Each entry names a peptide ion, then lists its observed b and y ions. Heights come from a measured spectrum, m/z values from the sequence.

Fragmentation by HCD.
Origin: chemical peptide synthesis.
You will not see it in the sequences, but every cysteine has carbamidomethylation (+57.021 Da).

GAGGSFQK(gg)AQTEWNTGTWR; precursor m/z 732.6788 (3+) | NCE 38
129.066   36 [b2]
175.119   58 [y1]
186.087   18 [b3]
243.109   9 [b4]
260.137   4 [y4 2+]
330.141   13 [b5]
361.198   17 [y2]
462.246   10 [y3]
477.209   11 [b6]
519.267   58 [y4]
620.315   64 [y5]
734.358   91 [y6]
847.406   9 [b8]
918.443   13 [b9]
920.437   100 [y7]
1049.480   37 [y8]
1150.528   47 [y9]
1278.586   18 [y10]
1349.623   25 [y11]
1591.761   6 [y12]

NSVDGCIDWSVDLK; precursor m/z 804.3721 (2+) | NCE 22
147.113   10 [y1]
202.082   24 [b2]
260.197   14 [y2]
301.151   30 [b3]
375.224   24 [y3]
416.178   17 [b4]
473.199   3 [b5]
474.292   6 [y4]
561.324   19 [y5]
633.230   3 [b6]
703.835   29 [y12 2+]
746.314   6 [b7]
747.404   17 [y6]
861.341   8 [b8]
862.430   32 [y7]
975.515   23 [y8]
1047.420   7 [b9]
1135.545   15 [y9]
1192.567   41 [y10]
1233.521   5 [b11]
1307.594   100 [y11]
1348.547   9 [b12]
1406.662   19 [y12]

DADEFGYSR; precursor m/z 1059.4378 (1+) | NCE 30
175.119   23 [y1]
187.071   2 [b2]
262.151   6 [y2]
302.098   10 [b3]
425.214   3 [y3]
431.141   14 [b4]
482.236   7 [y4]
578.209   4 [b5]
629.304   37 [y5]
635.231   9 [b6]
758.347   100 [y6]
798.294   3 [b7]
873.374   5 [y7]
944.411   75 [y8]

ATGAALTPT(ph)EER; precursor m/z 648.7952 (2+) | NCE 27
173.092   18 [b2]
175.119   14 [y1]
230.114   16 [b3]
301.151   38 [b4]
372.188   43 [b5]
485.272   29 [b6]
586.320   21 [b7]
711.271   85 [y5]
812.319   100 [y6]
925.403   67 [y7]
996.440   70 [y8]
1067.477   15 [y9]
1124.498   42 [y10]

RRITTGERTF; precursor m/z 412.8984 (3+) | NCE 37
157.108   30 [b2 2+]
166.086   40 [y1]
213.650   2 [b3 2+]
264.174   4 [b4 2+]
267.134   13 [y2]
313.210   8 [b2]
314.698   1 [b5 2+]
343.209   21 [b6 2+]
406.201   11 [y7 2+]
407.730   47 [b7 2+]
423.235   22 [y3]
485.781   2 [b8 2+]
540.793   6 [y9 2+]
552.278   18 [y4]
609.299   100 [y5]
710.347   49 [y6]
811.394   16 [y7]
814.453   6 [b7]
924.479   7 [y8]

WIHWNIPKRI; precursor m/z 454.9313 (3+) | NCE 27
257.179   16 [y4 2+]
288.203   2 [y2]
300.171   3 [b2]
369.180   3 [b5 2+]
416.298   7 [y3]
437.230   8 [b3]
463.782   13 [y7 2+]
513.351   79 [y4]
532.312   100 [y8 2+]
588.854   20 [y9 2+]
623.309   2 [b4]
626.435   6 [y5]
737.352   12 [b5]
740.478   18 [y6]
850.436   1 [b6]
926.557   19 [y7]

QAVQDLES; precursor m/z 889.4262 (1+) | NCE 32
200.103   55 [b2]
235.092   8 [y2]
299.171   100 [b3]
427.230   15 [b4]
542.257   33 [b5]
591.262   10 [y5]
655.341   15 [b6]

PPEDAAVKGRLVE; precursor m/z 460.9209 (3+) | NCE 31
148.060   16 [y1]
195.113   2 [b2]
247.129   2 [y2]
324.155   3 [b3]
351.219   10 [y6 2+]
400.753   4 [y7 2+]
436.272   2 [y8 2+]
439.182   13 [b4]
471.790   12 [y9 2+]
510.219   8 [b5]
529.304   7 [y10 2+]
567.817   3 [b11 2+]
573.336   37 [y5]
581.257   22 [b6]
593.825   10 [y11 2+]
617.351   7 [b12 2+]
642.351   100 [y12 2+]
680.325   9 [b7]
701.430   27 [y6]
800.499   9 [y7]
871.536   4 [y8]
942.573   2 [y9]
1057.600   6 [y10]

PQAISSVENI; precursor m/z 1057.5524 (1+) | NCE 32
226.119   44 [b2]
246.145   3 [y2]
297.156   100 [b3]
375.187   2 [y3]
410.240   45 [b4]
497.272   12 [b5]
584.304   10 [b6]
648.320   2 [y6]
683.372   6 [b7]
812.415   6 [b8]
926.458   6 [b9]

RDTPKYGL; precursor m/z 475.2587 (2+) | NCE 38
132.102   17 [y1]
189.123   24 [y2]
272.135   25 [b2]
299.669   4 [b5 2+]
352.187   4 [y3]
373.183   84 [b3]
381.201   29 [b6 2+]
409.711   16 [b7 2+]
470.236   9 [b4]
480.282   3 [y4]
577.334   3 [y5]
598.331   100 [b5]
761.394   5 [b6]
818.416   3 [b7]

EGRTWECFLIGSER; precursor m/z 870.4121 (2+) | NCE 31
175.119   63 [y1]
343.172   12 [b3]
444.220   4 [b4]
448.215   37 [y4]
460.190   5 [b7 2+]
561.299   15 [y5]
630.299   4 [b5]
674.383   5 [y6]
759.342   20 [b6]
805.891   100 [y13 2+]
821.452   14 [y7]
981.482   45 [y8]
1110.525   30 [y9]
1292.609   25 [b10]
1397.652   21 [y11]

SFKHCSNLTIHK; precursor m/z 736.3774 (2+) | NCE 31
147.113   20 [y1]
284.172   98 [y2]
363.203   7 [b3]
397.256   14 [y3]
498.303   19 [y4]
500.262   13 [b4]
555.280   71 [y9 2+]
619.327   55 [y10 2+]
660.292   15 [b5]
663.325   54 [b11 2+]
692.861   10 [y11 2+]
725.430   8 [y6]
812.462   31 [y7]
861.367   6 [b7]
972.493   86 [y8]
974.451   9 [b8]
1075.499   17 [b9]
1109.552   100 [y9]
1188.583   51 [b10]
1237.647   9 [y10]

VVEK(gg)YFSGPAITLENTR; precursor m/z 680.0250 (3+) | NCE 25
175.119   1 [y1]
199.144   26 [b2]
276.167   1 [y2]
316.672   2 [y5 2+]
328.187   5 [b3]
367.196   5 [y6 2+]
390.210   9 [y3]
423.738   3 [y7 2+]
507.783   18 [y9 2+]
519.252   35 [y4]
536.293   6 [y10 2+]
561.285   2 [b9 2+]
570.325   5 [b4]
579.809   2 [y11 2+]
596.803   6 [b10 2+]
632.336   37 [y5]
653.346   6 [b11 2+]
703.869   4 [b12 2+]
733.388   100 [b5]
734.875   3 [y13 2+]
846.468   28 [y7]
855.944   10 [y14 2+]
880.456   6 [b6]
917.505   11 [y8]
920.465   28 [y15 2+]
967.488   6 [b7]
970.000   5 [y16 2+]
1014.558   10 [y9]
1024.510   8 [b8]
1071.579   8 [y10]
1158.611   9 [y11]
1192.600   14 [b10]
1305.684   7 [b11]
1468.743   3 [y13]

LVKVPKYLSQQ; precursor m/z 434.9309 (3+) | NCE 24
147.076   100 [y1]
213.160   47 [b2]
341.255   6 [b3]
414.771   12 [b7 2+]
440.323   41 [b4]
471.313   24 [b8 2+]
514.829   18 [b9 2+]
578.858   29 [b10 2+]